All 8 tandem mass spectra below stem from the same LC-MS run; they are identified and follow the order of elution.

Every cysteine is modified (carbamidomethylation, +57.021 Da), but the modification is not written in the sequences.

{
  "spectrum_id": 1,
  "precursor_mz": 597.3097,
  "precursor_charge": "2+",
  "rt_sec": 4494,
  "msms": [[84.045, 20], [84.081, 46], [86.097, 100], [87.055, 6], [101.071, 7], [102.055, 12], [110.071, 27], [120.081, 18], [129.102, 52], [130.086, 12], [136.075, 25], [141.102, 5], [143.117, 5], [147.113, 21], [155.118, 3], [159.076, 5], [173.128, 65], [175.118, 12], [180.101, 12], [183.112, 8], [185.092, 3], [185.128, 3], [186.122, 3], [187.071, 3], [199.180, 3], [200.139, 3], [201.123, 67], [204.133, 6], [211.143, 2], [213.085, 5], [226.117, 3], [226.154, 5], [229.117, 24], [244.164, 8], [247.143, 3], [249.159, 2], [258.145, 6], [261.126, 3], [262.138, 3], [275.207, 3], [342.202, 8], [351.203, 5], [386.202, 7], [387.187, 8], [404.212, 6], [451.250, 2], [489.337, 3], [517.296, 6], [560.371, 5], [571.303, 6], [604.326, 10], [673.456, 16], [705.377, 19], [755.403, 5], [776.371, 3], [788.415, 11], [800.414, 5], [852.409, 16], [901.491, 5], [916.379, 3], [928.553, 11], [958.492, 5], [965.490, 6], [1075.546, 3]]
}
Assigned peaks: 84.05 = imm(E-H2O) | 84.08 = imm(K-NH3) | 86.10 = imm(L/I) | 101.07 = imm(Q) | 102.06 = imm(E) | 129.10 = y1-H2O | 130.09 = y1-NH3 | 147.11 = y1 | 201.12 = a2 | 229.12 = b2 | 258.15 = y2-H2O | 342.20 = b3 | 386.20 = y3-H2O | 387.19 = y3-NH3 | 404.21 = y3 | 517.30 = y4 | 604.33 = y5 | 705.38 = y6 | 788.42 = y7-CH4SO | 852.41 = y7 | 901.49 = y8-CH4SO | 965.49 = y8
Rank 1: DLLM[Oxidation]TSIQEK, 0.99

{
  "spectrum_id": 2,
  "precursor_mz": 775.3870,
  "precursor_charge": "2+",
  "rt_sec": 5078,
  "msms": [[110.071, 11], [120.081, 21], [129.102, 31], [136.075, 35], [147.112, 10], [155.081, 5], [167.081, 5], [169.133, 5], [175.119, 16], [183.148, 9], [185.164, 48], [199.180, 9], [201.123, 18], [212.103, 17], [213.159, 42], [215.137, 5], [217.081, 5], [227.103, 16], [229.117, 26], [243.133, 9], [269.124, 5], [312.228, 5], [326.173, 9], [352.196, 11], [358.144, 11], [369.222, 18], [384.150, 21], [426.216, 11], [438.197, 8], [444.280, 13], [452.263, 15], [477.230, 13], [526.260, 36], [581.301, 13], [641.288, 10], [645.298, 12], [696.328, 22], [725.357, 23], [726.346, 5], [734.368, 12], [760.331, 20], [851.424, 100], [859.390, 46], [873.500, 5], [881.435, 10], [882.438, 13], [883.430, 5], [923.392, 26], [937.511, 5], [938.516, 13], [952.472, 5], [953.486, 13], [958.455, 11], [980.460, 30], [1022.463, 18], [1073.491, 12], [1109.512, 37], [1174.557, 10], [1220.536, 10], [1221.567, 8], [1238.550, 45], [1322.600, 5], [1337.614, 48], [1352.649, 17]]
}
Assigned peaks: 136.08 = imm(Y) | 175.12 = y1 | 185.16 = a2 | 201.12 = int VE-CO | 213.16 = b2 | 227.10 = int EP | 229.12 = int VE | 312.23 = b3 | 426.22 = y7++ | 526.26 = y4 | 641.29 = y5 | 851.42 = y7 | 980.46 = y8 | 1109.51 = y9 | 1220.54 = y10-H2O | 1238.55 = y10 | 1337.61 = y11
Rank 1: LVVEEEPLDYTSR, 0.90

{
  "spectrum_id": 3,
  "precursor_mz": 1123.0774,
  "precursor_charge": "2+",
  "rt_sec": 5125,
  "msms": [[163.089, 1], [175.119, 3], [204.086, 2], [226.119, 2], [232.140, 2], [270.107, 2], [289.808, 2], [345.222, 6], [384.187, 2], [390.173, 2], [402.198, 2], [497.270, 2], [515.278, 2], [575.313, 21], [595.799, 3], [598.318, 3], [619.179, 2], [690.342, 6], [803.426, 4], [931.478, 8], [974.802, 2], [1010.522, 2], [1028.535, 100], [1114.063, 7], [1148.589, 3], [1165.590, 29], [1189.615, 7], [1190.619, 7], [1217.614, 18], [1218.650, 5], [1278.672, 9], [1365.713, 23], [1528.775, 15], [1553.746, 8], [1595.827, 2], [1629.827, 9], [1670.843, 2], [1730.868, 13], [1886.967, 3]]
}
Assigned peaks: 175.12 = y1 | 226.12 = int PGA | 232.14 = y2 | 345.22 = y3 | 497.27 = b6-H2O | 515.28 = b6 | 575.31 = y5 | 598.32 = b7-H2O | 690.34 = y6 | 803.43 = y7 | 931.48 = y9 | 1010.52 = y10-H2O | 1028.54 = y10 | 1114.06 = parent-H2O++ | 1165.59 = y11 | 1189.62 = a12 | 1190.62 = a12 isotope | 1217.61 = b12 | 1278.67 = y12 | 1365.71 = y13 | 1528.78 = y14 | 1629.83 = y15 | 1670.84 = b17 | 1730.87 = y16 | 1886.97 = y18
Rank 1: LSGTGVTTYSLHPGAIDTELGR, 0.99

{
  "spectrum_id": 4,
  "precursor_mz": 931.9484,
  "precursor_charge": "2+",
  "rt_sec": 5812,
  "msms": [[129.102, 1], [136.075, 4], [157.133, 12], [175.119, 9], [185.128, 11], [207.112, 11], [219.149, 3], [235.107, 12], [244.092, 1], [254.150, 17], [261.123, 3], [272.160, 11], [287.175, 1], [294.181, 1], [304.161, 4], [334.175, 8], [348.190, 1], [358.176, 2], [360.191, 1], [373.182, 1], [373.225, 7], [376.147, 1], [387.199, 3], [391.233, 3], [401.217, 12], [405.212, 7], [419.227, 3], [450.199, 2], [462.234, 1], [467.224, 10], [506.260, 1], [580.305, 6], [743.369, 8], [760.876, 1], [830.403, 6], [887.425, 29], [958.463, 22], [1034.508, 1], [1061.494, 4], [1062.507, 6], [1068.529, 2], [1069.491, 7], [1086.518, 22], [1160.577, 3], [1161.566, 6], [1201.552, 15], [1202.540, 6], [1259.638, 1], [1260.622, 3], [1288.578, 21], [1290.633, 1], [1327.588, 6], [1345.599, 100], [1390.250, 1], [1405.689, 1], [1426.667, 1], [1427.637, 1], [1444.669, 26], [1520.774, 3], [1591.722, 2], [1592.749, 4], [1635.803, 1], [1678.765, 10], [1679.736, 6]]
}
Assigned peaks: 136.08 = imm(Y) | 157.13 = a2 | 175.12 = y1 | 185.13 = b2 | 207.11 = int SF-CO | 235.11 = int SF | 244.09 = int DQ | 254.15 = b3-H2O | 272.16 = b3 | 304.16 = y2 | 334.18 = int SFV | 348.19 = int ISF | 391.23 = a4 | 401.22 = b4-H2O | 419.23 = b4 | 450.20 = y3-NH3 | 467.22 = y3 | 580.31 = y4 | 743.37 = y5 | 830.40 = y6 | 887.43 = y7 | 958.46 = y8 | 1069.49 = y9-NH3 | 1086.52 = y9 | 1201.55 = y10 | 1288.58 = y11 | 1327.59 = y12-H2O | 1345.60 = y12 | 1426.67 = y13-H2O | 1427.64 = y13-NH3 | 1444.67 = y13 | 1591.72 = y14 | 1678.77 = y15
Rank 1: AISFVGSDQAGSYIYER, 0.99

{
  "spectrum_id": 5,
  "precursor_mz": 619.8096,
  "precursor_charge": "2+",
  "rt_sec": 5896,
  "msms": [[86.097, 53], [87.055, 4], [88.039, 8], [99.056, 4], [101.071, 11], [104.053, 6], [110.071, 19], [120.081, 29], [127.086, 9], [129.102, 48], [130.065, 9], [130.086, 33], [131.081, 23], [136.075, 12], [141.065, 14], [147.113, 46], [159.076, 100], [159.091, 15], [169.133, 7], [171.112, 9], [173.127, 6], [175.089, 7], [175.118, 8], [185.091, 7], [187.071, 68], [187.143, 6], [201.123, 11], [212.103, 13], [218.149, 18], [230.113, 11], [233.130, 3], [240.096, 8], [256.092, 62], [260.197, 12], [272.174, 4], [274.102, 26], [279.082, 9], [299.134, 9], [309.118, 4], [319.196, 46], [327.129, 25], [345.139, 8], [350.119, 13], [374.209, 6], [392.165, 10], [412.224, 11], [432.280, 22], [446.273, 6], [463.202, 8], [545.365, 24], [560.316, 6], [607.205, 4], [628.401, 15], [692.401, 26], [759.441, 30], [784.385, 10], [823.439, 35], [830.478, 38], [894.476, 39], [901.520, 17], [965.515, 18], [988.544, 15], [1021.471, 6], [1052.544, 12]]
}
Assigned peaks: 86.10 = imm(L/I) | 88.04 = a1 | 104.05 = imm(M) | 129.10 = y1-H2O | 130.09 = y1-NH3 | 147.11 = y1 | 159.08 = a2 | 187.07 = b2 | 201.12 = y2-NH3 | 212.10 = int ASA-H2O | 218.15 = y2 | 230.11 = int ASA | 256.09 = b3-H2O | 274.10 = b3 | 279.08 = int MM[Oxidation] | 319.20 = y3 | 327.13 = b4-H2O | 345.14 = b4 | 350.12 = int AMM[Oxidation] | 374.21 = int M[Oxidation]LL | 392.17 = int MM[Oxidation]L | 412.22 = y7++ | 432.28 = y4 | 463.20 = int AMM[Oxidation]L | 545.37 = y5 | 628.40 = y6-CH4SO | 692.40 = y6 | 759.44 = y7-CH4SO | 823.44 = y7 | 830.48 = y8-CH4SO | 894.48 = y8 | 901.52 = y9-CH4SO | 965.52 = y9 | 988.54 = y10-CH4SO | 1021.47 = b10 | 1052.54 = y10
Rank 1: DASAAMM[Oxidation]LLTAK, 0.98

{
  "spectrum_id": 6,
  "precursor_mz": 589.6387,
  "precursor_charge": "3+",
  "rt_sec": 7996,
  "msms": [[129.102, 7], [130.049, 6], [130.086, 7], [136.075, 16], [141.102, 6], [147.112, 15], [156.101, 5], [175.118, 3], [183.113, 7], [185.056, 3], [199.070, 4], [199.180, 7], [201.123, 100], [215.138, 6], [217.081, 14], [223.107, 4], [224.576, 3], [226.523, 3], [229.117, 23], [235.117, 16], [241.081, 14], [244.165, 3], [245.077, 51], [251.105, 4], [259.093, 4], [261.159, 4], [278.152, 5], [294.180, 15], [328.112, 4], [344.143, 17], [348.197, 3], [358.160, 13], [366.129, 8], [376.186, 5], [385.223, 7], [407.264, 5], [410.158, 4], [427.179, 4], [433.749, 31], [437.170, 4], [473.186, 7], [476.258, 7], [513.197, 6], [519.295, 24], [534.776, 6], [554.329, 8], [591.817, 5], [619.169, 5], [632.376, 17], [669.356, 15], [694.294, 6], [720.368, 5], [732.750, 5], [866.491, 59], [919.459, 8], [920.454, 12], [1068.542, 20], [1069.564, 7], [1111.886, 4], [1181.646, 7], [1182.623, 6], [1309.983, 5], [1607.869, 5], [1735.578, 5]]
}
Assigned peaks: 129.10 = y1-H2O | 130.09 = y1-NH3 | 147.11 = y1 | 201.12 = a2 | 217.08 = int DE-CO | 229.12 = b2 | 235.12 = int PH | 245.08 = int DE | 278.15 = y2 | 344.14 = b3 | 358.16 = int LDE | 385.22 = y7++ | 433.75 = y8++ | 473.19 = b4 | 476.26 = int PHIGA | 519.30 = y5 | 534.78 = y10++ | 632.38 = y6 | 866.49 = y8 | 1068.54 = y10
Rank 1: DLDEILSDPHIGALMK, 0.99

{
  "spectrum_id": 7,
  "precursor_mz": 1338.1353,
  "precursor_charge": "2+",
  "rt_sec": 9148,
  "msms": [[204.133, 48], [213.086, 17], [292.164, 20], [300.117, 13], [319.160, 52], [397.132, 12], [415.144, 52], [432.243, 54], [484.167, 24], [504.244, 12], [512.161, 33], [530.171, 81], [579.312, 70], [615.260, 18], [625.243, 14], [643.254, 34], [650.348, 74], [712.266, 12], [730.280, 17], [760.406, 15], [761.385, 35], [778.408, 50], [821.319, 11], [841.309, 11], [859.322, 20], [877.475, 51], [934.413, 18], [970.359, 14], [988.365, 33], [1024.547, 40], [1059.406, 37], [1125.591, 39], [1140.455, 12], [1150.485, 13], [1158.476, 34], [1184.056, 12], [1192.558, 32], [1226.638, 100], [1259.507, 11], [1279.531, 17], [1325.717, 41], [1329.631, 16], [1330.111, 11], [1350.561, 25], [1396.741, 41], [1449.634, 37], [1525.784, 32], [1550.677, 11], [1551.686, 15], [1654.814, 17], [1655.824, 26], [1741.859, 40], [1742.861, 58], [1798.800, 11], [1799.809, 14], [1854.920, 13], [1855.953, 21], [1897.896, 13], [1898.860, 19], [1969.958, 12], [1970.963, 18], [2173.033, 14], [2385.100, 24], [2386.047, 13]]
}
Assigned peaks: 204.13 = y2 | 213.09 = int PD | 292.16 = b2 | 300.12 = int PDS | 319.16 = y3 | 415.14 = int PDSD | 432.24 = y4 | 504.24 = b4 | 530.17 = int PDSDD | 579.31 = y5 | 643.25 = int PDSDDL | 650.35 = y6 | 761.39 = y7-NH3 | 778.41 = y7 | 821.32 = b7 | 877.48 = y8 | 934.41 = b8 | 1024.55 = y9 | 1125.59 = y10 | 1150.49 = b10 | 1184.06 = y22-NH3++ | 1192.56 = y22++ | 1226.64 = y11 | 1279.53 = b11 | 1325.72 = y12 | 1329.63 = parent-NH3++ | 1350.56 = b12 | 1396.74 = y13 | 1449.63 = b13 | 1525.78 = y14 | 1550.68 = b14 | 1551.69 = b14 isotope | 1654.81 = y15 | 1655.82 = y15 isotope | 1741.86 = y16 | 1742.86 = y16 isotope | 1798.80 = b16 | 1799.81 = b16 isotope | 1969.96 = y18 | 1970.96 = y18 isotope
Rank 1: YKPDSDDLSEEAVTTFVQAFLDGK, 0.99

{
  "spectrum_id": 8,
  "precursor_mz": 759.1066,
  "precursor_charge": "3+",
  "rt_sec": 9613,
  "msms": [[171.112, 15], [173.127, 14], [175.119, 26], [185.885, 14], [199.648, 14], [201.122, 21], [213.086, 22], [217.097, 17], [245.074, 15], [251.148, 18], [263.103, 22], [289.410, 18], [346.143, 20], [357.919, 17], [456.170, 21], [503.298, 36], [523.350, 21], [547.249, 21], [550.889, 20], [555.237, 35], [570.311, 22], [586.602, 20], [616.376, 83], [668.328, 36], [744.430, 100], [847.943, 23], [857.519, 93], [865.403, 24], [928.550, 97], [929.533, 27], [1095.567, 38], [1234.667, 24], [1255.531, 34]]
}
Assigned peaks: 173.13 = int IS-CO | 175.12 = y1 | 201.12 = int IS | 213.09 = b2 | 456.17 = b4 | 503.30 = y4 | 555.24 = b5 | 616.38 = y5 | 668.33 = b6 | 744.43 = y6 | 857.52 = y7 | 928.55 = y8 | 1234.67 = b11
Rank 1: DPQDVLKPLIDIALQISQLR, 0.99

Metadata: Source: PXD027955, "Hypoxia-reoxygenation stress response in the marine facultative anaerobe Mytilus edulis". Sample from Mytilus edulis. Recorded for this sample: material: digestive gland mitochondria; extract: phosphoprotein enrichment; treatment: hypoxia-reoxygenation (10 min anoxia, 15 min reoxygenation). Proteolysis was carried out with trypsin. Mass spectrometer used: Q Exactive.